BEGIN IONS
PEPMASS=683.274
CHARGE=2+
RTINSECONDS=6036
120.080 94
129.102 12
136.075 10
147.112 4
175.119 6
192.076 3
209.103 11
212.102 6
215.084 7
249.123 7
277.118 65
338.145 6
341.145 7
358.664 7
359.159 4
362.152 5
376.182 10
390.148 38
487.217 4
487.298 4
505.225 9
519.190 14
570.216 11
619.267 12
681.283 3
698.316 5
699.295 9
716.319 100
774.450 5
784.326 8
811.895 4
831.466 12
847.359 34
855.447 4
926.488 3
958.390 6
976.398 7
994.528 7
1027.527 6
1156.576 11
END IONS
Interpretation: C[+39.9949]VFEMPNENDK 0.70
Neutral mass: 1364.533 Da
Peaks accounted for: 120.080 -> F immonium, 129.102 -> y1-H2O, 147.112 -> y1, 212.102 -> internal PN, 215.084 -> a2, 249.123 -> internal FE-CO, 277.118 -> internal FE, 341.145 -> internal PNE, 358.664 -> y6(2+), 359.159 -> y3-NH3, 362.152 -> a3, 376.182 -> y3, 390.148 -> b3, 487.217 -> y4-H2O, 505.225 -> y4, 519.190 -> b4, 570.216 -> internal PNEND, 619.267 -> y5, 698.316 -> y6-H2O, 699.295 -> y6-NH3, 716.319 -> y6, 847.359 -> y7, 958.390 -> y8-H2O, 976.398 -> y8

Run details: The sample was obtained from Homo sapiens. Protease used: trypsin. Measurements were performed with Orbitrap Fusion Lumos as the instrument.